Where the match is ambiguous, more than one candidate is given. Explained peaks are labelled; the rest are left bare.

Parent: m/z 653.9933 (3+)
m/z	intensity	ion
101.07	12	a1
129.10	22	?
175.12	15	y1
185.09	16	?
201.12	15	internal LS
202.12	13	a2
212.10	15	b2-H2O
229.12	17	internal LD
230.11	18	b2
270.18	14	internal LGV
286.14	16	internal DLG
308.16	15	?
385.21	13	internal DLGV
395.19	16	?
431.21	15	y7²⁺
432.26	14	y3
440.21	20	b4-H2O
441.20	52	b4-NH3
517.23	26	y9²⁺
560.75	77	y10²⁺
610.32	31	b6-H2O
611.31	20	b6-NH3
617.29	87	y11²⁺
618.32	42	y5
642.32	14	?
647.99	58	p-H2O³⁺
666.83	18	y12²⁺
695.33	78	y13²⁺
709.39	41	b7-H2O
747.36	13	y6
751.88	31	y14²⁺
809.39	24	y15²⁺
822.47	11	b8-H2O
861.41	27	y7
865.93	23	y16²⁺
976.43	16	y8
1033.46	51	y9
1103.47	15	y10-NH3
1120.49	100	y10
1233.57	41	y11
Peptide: QTLDLGVLSGDNEGEKER (confidence 99%)
Molecular formula: C80H134N24O33; Theoretical neutral mass: 1958.9545 Da; Mass error: +1.8 ppm; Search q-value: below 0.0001; Protein match: ATPase, P-type (Transporting), HAD superfamily, subfamily IC (Celly_2047, F0RDV8); Order not fixed by the main ion series: Q1-T2, G14-E15, K16-E17

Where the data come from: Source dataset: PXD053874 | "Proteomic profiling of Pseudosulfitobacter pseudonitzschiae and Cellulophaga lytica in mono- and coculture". Organisms in this study: Cellulophaga lytica and Pseudosulfitobacter pseudonitzschiae. Experimental condition: material: cells from agar colonies; medium: RMAR agar (1.2% agar). Proteolysis: trypsin. Fragmentation was carried out by HCD, with Orbitrap Exploris 480 as the instrument.